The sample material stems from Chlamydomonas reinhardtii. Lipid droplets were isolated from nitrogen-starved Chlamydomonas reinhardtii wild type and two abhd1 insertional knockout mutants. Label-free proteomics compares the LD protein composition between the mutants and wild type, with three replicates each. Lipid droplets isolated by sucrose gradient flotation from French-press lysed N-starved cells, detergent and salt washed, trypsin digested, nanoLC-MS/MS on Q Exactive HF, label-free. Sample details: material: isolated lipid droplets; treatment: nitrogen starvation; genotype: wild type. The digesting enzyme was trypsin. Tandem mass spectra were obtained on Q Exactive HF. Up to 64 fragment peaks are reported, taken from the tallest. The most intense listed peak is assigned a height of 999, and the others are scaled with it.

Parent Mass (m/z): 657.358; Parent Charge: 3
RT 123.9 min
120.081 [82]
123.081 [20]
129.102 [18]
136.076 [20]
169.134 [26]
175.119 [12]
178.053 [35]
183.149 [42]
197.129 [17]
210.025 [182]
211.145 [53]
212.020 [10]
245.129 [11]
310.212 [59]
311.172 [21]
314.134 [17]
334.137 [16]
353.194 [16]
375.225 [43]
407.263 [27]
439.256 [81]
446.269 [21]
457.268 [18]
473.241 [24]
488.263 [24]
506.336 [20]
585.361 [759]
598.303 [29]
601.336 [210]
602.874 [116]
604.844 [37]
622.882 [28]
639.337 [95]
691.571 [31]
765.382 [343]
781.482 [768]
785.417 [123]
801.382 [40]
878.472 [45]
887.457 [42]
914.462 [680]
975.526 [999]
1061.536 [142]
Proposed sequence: KPFLDPSEFQPVPLVEK
Conf.: fairly high
Other possibilities: none in contention
Modified residues: none
Formula: C94H144N20O26
Calculated mass: 1969.0561 Da
Intensity explained: 60%
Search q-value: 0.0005
Protein: NADH-cytochrome b5 reductase (CHLRE_03g145547v5, A0A2K3DVA5)
Residues: 44-60
Organism: Chlamydomonas reinhardtii
Observed mass: 1969.052 Da
Order not shown by the fragments: K1-D5, P6-S7, P11-V12, P13-L14, V15-K17
Peak assignments: 120.08 F immonium; 129.10 y1-H2O; 169.13 PV-CO internal; 183.15 PL-CO internal; 197.13 PV internal; 211.15 PL internal; 245.13 PF internal; 310.21 VPL internal; 314.13 PSE internal; 375.23 y3; 407.26 PVPL internal; 439.26 PLVE internal; 446.27 y8-H2O++; 473.24 PFLD internal; 506.34 PVPLV internal; 585.36 y5; 601.34 b5; 781.48 y7; 785.42 b7; 914.46 b8; 1061.54 b9